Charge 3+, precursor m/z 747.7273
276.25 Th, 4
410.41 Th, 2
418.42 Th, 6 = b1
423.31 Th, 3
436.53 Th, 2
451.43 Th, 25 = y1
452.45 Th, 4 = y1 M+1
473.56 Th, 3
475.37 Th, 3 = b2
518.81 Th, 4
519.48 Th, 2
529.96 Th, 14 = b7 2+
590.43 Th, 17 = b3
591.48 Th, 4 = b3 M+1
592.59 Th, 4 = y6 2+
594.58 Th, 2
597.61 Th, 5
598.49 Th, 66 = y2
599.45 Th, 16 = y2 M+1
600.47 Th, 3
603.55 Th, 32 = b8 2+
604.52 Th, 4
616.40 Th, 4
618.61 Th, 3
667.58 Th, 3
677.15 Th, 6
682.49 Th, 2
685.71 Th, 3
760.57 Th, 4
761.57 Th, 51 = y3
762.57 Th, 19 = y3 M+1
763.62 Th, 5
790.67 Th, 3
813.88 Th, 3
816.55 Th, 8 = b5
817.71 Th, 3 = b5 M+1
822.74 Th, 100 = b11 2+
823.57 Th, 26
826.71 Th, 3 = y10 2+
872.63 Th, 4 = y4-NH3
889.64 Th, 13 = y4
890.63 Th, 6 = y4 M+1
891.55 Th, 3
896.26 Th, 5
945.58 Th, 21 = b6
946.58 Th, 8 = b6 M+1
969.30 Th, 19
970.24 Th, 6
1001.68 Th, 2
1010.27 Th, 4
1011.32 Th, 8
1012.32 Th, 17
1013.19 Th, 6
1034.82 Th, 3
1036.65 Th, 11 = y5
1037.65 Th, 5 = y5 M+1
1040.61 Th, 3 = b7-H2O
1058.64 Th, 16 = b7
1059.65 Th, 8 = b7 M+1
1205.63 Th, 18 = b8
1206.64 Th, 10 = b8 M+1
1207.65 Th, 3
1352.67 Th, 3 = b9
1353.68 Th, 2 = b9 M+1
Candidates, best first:
1. (+304.21)-LGDPEELM(+15.99)FQYFK(+304.21) 99%
Mods: an iTRAQ 8-plex tag on the N-terminus, oxidation on M8 and an iTRAQ 8-plex tag on K13; Molecular formula: C90[13C]14H157N21[15N]2O29S; Theoretical neutral mass: 2240.1649 Da; Bonds covered: 11 of 12; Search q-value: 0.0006; Protein match: N-alpha-acetyltransferase 25, NatB auxiliary subunit (Naa25, Q6QI44); Residues: 345-357; Precursor neutral mass: 2240.160 Da

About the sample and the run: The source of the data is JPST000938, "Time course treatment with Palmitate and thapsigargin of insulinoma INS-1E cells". The sample comes from Rattus rattus. Sample conditions: material: INS-1E insulinoma cells; strain: INS-1E. Digestion: trypsin. Mass spectrometer LTQ Orbitrap Velos, fragmentation CID. Low-resolution MS/MS; allow 0.5 m/z on fragment masses.